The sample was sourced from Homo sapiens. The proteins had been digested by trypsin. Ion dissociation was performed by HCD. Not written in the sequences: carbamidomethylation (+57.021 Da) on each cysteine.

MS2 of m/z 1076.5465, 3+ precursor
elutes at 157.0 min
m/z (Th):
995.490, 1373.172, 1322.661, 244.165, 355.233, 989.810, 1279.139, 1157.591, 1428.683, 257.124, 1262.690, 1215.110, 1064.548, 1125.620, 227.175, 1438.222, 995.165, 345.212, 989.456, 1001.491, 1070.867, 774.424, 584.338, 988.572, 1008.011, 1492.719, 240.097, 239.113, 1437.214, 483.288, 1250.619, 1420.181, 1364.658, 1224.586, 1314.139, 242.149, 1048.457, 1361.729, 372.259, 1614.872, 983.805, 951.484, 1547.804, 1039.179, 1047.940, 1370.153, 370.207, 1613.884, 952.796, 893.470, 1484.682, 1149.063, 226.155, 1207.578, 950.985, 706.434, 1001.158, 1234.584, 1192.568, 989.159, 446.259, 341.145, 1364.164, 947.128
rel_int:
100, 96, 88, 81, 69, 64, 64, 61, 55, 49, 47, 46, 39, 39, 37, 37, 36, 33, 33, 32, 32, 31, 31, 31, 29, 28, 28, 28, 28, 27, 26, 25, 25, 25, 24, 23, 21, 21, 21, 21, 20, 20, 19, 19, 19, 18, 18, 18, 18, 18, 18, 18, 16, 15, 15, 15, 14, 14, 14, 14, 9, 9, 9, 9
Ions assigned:
ion	m/z
y2+ +PK	244.165
y3+ +T	345.212
y4+ +T	446.259
y7+ +TNL	774.424
y9+ +TI	988.572
y10+ +H	1125.620
y11+ +H	1262.690
y12+ +V	1361.729
y13+ +W	1547.804
y15++ +TH	893.470
y16++ +D	950.985
y17++ +N	1008.011
y18++ +L	1064.548
y19++ +W	1157.591
y20++ +D	1215.110
y21++ +A	1250.619
y22++ +G	1279.139
y23++ +S	1322.661
y24++ +T	1373.172
y25++ +Q	1437.214
y26+++ +Q	1001.158
b2+ +LL	227.175
b3+ +Q	355.233
b4+ +Q	483.288
b5+ +T	584.338
b26++	1492.719
y2-H2O+	226.155
y19-NH3++	1149.063
y23-NH3++	1314.139
y24-H2O++	1364.164
y24-NH3++	1364.658
y25-NH3++	1428.683
parent-NH3+++	1070.867
TH internal	239.113
LQ internal	242.149
QQ internal	257.124
LQQ internal	370.207
y16++ M+1	951.484
y26+++ M+1	1001.491
Call: LLQQTSGADWLNDTHWVHHTITNLTTPK (very strong)
PTMs: none; Formula: C144H219N41O44; Calculated mass: 3226.6160 Da; Precursor error: +0.5 ppm; Matched intensity: 69%; Backbone bonds with an ion: 21 of 27; Protein match: Histone-lysine N-methyltransferase SETD1A (SETD1A, O15047); Protein positions: 1450-1477; Neutral mass: 3226.618 Da